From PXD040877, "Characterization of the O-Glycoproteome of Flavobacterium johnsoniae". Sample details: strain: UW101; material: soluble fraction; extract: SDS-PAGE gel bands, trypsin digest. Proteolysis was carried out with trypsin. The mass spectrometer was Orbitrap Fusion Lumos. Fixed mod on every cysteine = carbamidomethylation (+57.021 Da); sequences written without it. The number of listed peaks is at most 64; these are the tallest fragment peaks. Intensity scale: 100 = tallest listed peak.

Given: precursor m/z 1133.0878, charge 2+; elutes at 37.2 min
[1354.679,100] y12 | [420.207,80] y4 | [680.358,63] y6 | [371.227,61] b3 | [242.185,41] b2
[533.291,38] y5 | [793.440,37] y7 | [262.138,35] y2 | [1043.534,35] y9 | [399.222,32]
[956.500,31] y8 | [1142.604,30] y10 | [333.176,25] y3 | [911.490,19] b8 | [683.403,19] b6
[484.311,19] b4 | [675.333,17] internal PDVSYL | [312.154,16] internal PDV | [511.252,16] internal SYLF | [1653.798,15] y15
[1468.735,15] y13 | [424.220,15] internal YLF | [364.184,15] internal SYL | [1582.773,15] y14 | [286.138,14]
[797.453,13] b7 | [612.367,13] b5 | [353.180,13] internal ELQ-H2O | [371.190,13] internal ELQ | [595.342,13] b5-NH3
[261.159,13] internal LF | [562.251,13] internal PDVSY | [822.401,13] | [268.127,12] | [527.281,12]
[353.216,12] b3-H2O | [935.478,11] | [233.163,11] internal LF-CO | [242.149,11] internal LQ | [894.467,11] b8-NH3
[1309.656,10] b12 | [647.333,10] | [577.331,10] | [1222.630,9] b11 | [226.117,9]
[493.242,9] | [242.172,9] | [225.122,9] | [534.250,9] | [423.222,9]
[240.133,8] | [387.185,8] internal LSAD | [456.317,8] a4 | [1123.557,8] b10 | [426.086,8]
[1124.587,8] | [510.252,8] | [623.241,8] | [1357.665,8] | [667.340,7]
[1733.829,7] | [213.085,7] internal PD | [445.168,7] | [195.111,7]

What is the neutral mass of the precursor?
2264.161 Da, calculated as (m/z − 1.00728) × 2.

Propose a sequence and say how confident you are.
LKELQANNPDVSYLFLSADK, very strong, 99%

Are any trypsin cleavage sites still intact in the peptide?
1, located after K2.